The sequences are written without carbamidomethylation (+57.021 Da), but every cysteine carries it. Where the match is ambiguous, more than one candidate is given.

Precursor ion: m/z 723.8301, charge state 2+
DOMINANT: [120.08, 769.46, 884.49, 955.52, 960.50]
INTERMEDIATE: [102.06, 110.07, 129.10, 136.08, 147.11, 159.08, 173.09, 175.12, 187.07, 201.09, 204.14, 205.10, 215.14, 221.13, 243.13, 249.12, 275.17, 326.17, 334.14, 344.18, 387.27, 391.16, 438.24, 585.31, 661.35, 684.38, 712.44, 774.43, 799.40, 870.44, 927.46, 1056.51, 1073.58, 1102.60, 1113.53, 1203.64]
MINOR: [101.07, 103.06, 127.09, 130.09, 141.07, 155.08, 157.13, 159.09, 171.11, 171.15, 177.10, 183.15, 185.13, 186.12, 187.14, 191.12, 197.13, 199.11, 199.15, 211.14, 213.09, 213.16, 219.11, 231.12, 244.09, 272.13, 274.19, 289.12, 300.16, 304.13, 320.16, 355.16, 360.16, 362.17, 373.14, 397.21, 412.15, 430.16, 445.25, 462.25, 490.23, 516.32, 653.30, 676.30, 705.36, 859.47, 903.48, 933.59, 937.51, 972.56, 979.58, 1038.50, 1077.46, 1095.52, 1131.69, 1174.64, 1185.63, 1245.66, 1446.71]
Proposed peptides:
- DAFGEGADVFYAGK (confidence 99%)
PTMs: none
Precursor mass error: -0.5 ppm
Share of listed intensity explained: 40%
Source protein: Diaminopimelate decarboxylase (lysA1, A0ABY3Z065)
Residues: 83-96
Taxon: Streptomyces rimosus
Ions assigned: immonium E 102.06, immonium F 120.08, y_1-H2O 129.10, y_1-NH3 130.09, immonium Y 136.08, y_1 147.11, a_2 159.08, y_2-H2O 186.12, b_2 187.07, y_2 204.14, internal GEG 244.09, y_3 275.17, b_3 334.14, internal DVF 362.17, b_4 391.16, y_4 438.24, y_5 585.31, y_6 684.38, y_7 799.40, y_8 870.44, y_9 927.46, y_10-H2O 1038.50, y_10 1056.51, y_11-H2O 1095.52, y_11 1113.53

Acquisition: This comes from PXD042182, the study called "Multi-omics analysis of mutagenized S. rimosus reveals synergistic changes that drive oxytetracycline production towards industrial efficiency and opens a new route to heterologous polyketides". The biological material was derived from Streptomyces rimosus subsp. rimosus. Digestion: trypsin. The mass spectrometer was Q Exactive HF. Where isotope peaks gave a fragment's charge, it was converted to its singly charged m/z.